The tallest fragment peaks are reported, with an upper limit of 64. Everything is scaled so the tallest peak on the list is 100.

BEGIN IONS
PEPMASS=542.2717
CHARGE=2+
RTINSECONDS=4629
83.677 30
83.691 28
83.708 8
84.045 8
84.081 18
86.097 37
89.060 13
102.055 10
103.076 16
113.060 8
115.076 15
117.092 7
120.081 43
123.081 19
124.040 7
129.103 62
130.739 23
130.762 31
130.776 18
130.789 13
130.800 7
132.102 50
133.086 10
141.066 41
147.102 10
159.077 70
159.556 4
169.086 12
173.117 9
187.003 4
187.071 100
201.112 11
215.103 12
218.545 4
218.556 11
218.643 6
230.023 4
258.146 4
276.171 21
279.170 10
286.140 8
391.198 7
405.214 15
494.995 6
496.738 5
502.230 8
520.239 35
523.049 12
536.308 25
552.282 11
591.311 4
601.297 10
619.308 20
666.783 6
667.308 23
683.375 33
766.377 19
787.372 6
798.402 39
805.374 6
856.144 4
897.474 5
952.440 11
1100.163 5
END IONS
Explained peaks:
y(1)+: 132.102
y(2)+: 279.170
y(4)+: 536.308
y(5)+: 683.375
y(6)+: 798.402
y(7)+: 897.474
b(2)+: 187.071
b(3)+: 286.140
b(7)+: 805.374
b(8)+: 952.440
a(2)+: 159.077
a(3)+: 258.146
DFK internal: 391.198
FKE internal: 405.214
DFKE internal: 520.239
FKEF internal: 552.282
imm(E-H2O): 84.045
imm(K-NH3): 84.081
imm(L/I): 86.097
imm(E): 102.055
imm(F): 120.081
Interpretation: GEVDFKEFI
P(correct): 0.99
PTMs: none; Cleavages seen: 6 of 8; Measured neutral mass: 1082.529 Da; Stretches of unproven order: G1-E2, K6-E7

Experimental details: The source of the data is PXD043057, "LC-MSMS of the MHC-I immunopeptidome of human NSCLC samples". The biological material was derived from Homo sapiens. Keep in mind that nobody digested this sample with a protease before measuring it. The measurements were made on orbitrap.